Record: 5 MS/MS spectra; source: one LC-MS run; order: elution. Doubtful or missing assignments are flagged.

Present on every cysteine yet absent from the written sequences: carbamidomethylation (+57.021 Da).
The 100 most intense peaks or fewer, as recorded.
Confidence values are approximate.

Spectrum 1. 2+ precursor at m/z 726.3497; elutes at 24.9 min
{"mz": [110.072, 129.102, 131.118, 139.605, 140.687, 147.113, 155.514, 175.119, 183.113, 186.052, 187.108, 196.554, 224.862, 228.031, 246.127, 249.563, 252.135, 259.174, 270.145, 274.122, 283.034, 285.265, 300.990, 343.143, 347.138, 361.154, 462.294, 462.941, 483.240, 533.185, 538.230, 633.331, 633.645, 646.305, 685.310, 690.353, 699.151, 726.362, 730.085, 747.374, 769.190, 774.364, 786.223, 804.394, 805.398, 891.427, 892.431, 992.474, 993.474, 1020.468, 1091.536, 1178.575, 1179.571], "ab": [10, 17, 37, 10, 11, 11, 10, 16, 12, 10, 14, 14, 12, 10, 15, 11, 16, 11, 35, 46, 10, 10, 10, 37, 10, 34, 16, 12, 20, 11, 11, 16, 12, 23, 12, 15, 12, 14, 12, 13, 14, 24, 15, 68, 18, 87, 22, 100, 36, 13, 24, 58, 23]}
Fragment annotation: -
Call: no peptide assigned
Measured neutral mass: 1450.685 Da

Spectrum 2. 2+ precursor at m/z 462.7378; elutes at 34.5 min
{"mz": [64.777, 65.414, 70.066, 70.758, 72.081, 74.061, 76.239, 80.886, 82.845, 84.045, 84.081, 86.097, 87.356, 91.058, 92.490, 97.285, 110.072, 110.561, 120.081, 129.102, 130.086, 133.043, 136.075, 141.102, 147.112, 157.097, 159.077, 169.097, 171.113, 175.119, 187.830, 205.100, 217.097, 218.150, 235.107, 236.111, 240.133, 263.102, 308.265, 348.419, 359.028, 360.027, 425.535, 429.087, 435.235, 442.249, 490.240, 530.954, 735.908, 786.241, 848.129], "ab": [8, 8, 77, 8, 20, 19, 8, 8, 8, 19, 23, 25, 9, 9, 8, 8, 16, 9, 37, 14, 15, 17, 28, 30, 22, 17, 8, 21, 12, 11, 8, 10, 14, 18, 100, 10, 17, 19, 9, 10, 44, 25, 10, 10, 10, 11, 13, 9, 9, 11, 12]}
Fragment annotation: -
Call: none found
Measured neutral mass: 923.461 Da

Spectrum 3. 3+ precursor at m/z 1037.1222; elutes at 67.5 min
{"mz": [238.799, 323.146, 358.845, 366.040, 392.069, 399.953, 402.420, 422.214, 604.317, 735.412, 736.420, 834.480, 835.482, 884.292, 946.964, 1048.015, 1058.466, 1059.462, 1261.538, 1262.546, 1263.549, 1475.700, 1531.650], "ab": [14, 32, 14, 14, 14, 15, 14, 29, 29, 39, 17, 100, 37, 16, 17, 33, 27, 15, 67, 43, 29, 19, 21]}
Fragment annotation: -
Call: not identified
Measured neutral mass: 3108.345 Da

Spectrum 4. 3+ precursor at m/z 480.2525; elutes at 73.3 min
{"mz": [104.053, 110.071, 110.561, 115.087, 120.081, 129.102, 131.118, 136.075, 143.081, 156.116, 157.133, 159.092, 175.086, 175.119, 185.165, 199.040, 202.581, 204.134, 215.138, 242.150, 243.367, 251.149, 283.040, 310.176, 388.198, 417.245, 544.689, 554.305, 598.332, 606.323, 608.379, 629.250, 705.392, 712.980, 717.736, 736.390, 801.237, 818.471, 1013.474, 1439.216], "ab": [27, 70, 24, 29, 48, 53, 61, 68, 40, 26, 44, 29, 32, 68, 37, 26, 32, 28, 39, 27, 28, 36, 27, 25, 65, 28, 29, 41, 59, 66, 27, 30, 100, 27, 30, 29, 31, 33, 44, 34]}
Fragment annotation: [(175.119, "y1 +R"), (417.245, "y3 +EL"), (554.305, "y4 +H"), (1013.474, "y8"), (242.150, "b2 +LQ"), (110.071, "imm H"), (159.092, "imm W")]
Call: LQALDTGWHELR
Assignment confidence: moderate, 80%
Measured neutral mass: 1437.736 Da

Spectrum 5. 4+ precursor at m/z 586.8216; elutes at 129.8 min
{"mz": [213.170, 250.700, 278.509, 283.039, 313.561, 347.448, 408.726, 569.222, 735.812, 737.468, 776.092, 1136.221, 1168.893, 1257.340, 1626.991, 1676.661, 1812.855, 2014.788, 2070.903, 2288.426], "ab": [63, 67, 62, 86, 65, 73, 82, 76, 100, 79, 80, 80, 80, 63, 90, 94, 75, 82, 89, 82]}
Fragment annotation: -
Call: no reliable match
Measured neutral mass: 2343.257 Da

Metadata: Source species: Sparus aurata. Experimental condition: material: liver; trial: net handling; time: 45 days. Proteins were cut into peptides with trypsin. MS used: Q Exactive.